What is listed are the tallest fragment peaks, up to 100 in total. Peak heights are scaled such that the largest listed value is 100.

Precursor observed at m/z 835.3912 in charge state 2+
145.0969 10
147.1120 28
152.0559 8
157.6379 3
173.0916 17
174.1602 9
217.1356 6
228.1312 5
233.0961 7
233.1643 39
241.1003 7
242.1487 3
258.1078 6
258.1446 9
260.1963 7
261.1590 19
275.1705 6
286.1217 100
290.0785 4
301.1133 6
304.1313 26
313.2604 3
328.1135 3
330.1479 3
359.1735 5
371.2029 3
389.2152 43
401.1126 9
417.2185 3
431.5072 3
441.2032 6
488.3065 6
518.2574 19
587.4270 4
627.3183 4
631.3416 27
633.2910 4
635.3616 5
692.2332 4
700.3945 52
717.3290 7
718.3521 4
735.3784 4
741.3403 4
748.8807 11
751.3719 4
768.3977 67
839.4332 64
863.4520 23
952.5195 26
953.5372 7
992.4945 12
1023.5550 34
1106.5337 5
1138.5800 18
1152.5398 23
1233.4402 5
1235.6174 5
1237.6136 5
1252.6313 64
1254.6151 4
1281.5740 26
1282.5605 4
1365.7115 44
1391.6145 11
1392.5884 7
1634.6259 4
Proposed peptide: FLQEC(cam)EYPDDIIK
Reliability: very high
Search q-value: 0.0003
Organism: Caenorhabditis elegans
Order not fixed by the main ion series: F1-L2, P8-D9, D10-I11
Marked peaks: 147.1120 y1, 233.1643 a2, 260.1963 y2, 261.1590 b2, 328.1135 internal PDD, 371.2029 b3-H2O, 389.2152 b3, 488.3065 y4, 518.2574 b4, 700.3945 y6, 863.4520 y7, 992.4945 y8, 1152.5398 y9, 1281.5740 y10, 1391.6145 y11-H2O, 1392.5884 b11-H2O

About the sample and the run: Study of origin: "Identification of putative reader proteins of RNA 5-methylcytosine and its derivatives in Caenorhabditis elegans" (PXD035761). The biological material was derived from Caenorhabditis elegans. RNA pulldown study to find proteins that read 5-methylcytosine (m5C) and its oxidised derivatives (hm5C, hm5Cm, f5C) in C. elegans. Biotinylated RNA baits carrying modified cytosines in single-strand, double-strand and loop contexts were incubated with whole-worm lysates from gravid adults, with beads-only and unmodified-C baits as controls, in biological triplicate. Whole-worm lysate pulldown with biotinylated modified RNA baits; TCEP reduction, iodoacetamide alkylation, Lys-C/trypsin digestion, C18 desalting; nano RP-LC (50 cm EASY-Spray C18, 4 h gradient) on Q Exactive, DDA top-15 HCD; MaxQuant, iBAQ. Sample details: material: whole worm lysate, RNA bait pulldown; time: gravid adult; medium: NGM plates with E. coli HB101. The digestion used trypsin. MS used: Q Exactive. The software merged each recognised isotope cluster into one peak at charge 1.